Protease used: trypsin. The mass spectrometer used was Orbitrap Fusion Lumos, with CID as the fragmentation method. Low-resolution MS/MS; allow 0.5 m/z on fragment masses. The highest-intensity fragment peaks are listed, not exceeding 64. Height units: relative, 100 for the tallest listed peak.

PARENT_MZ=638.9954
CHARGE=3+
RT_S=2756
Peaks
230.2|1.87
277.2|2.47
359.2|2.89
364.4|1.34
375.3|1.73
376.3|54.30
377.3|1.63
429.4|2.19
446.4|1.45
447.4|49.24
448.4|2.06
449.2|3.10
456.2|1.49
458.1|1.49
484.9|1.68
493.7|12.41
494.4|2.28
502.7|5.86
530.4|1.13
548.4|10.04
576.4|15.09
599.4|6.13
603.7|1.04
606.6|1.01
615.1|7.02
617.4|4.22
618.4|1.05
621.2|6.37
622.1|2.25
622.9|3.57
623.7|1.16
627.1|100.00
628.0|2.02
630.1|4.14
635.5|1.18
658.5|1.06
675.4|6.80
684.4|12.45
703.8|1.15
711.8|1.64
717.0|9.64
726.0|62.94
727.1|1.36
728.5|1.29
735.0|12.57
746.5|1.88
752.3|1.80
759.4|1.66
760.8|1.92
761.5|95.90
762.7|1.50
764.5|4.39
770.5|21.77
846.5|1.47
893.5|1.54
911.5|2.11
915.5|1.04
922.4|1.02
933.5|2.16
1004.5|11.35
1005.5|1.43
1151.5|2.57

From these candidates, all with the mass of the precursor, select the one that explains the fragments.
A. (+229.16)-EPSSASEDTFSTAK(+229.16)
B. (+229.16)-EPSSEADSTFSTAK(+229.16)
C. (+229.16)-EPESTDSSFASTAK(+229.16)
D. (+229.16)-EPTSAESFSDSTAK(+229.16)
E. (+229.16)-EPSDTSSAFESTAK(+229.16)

(E)
Matches (b and y ions) = 7 for A, 8 for B, 7 for C, 7 for D and 14 for E.

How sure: confident, 99%
Peak identities:
| m/z | ion |
|---|---|
| 376.3 | y1 |
| 447.4 | y2 |
| 548.4 | y3 |
| 764.5 | y5 |
| 911.5 | y6 |
| 359.2 | b1 |
| 933.5 | b7 |
| 1004.5 | b8 |
| 1151.5 | b9 |
| 576.4 | b9^2 |
| 684.4 | b11^2 |
| 735.0 | b12^2 |
| 429.4 | y2-H2O |
| 617.4 | y4-H2O |
| 493.7 | b8-H2O^2 |
| 675.4 | b11-H2O^2 |
| 726.0 | b12-H2O^2 |
| 761.5 | b13-H2O^2 |
| 377.3 | y1 M+1 |
| 448.4 | y2 M+1 |
| 618.4 | y4-H2O M+1 |
| 1005.5 | b8 M+1 |